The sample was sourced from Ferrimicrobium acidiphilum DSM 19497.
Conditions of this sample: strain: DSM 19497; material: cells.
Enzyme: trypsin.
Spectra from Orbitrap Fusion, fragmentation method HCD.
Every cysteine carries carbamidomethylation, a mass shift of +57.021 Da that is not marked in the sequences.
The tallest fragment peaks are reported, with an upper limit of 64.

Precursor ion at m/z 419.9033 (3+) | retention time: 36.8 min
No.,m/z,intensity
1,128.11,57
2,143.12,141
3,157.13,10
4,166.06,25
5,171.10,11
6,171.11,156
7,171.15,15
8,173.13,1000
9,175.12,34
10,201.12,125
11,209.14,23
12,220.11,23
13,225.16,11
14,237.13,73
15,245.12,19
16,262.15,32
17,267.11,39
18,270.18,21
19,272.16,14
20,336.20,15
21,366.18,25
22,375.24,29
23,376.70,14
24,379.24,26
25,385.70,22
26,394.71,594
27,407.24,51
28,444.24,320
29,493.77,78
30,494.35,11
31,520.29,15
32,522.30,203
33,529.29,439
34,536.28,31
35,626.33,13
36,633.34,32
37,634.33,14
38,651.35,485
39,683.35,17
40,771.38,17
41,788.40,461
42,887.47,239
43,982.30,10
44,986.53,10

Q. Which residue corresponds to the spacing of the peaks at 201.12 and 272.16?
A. Observed 71.04, residue mass 71.04, matched to alanine (A).

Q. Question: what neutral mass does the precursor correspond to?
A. With 1.00728 as the proton mass, (m/z − 1.00728) × 3 = 1256.688 Da.

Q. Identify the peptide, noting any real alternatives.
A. SIAVVHEFLSR 99%

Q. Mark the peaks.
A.
175.12: y1
262.15: y2
375.24: y3
522.30: y4
651.35: y5
788.40: y6
394.71: y6^2
887.47: y7
444.24: y7^2
493.77: y8^2
529.29: y9^2
201.12: b2
272.16: b3
245.12: y2-NH3
633.34: y5-H2O
771.38: y6-NH3
385.70: y6-H2O^2
520.29: y9-H2O^2
173.13: a2
143.12: AV-CO internal
171.11: AV internal
209.14: VH-CO internal
237.13: VH internal
267.11: HE internal
270.18: AVV internal
336.20: VVH internal
366.18: VHE internal
407.24: AVVH internal

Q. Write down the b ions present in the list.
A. b2 and b3.

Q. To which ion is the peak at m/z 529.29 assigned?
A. The peak at m/z 529.29 comes from y9^2, that is, the last 9 residues (AVVHEFLSR), charge 2+.

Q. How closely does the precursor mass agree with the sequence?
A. Since the calculated m/z is 419.9032, the error works out to +0.3 ppm.

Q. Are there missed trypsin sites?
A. No missed cleavages.